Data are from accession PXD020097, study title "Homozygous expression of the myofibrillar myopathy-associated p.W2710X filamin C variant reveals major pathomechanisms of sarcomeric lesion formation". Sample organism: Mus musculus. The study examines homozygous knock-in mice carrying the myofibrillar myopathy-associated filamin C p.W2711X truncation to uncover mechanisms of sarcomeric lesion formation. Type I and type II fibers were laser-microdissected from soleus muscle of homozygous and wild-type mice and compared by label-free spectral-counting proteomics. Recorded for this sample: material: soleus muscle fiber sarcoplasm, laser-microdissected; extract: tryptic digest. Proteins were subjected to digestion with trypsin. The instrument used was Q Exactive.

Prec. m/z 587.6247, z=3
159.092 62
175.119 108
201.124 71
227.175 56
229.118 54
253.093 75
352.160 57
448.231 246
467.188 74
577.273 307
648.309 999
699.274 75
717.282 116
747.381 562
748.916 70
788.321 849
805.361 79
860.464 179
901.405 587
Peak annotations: 175.119 y1, 448.231 y3, 577.273 y4, 648.309 y5, 747.381 y6, 860.464 y7, 352.160 b3, 467.188 b4, 717.282 b6, 788.321 b7, 901.405 b8, 699.274 b6-H2O, 227.175 internal-LL, 253.093 internal-HD, 159.092 immonium W
Peptide: DVHDSYALLVAESWR [near certain]
PTMs: none; Theoretical neutral mass: 1759.8529 Da; Matched intensity: 94%; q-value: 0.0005; Species: Mus musculus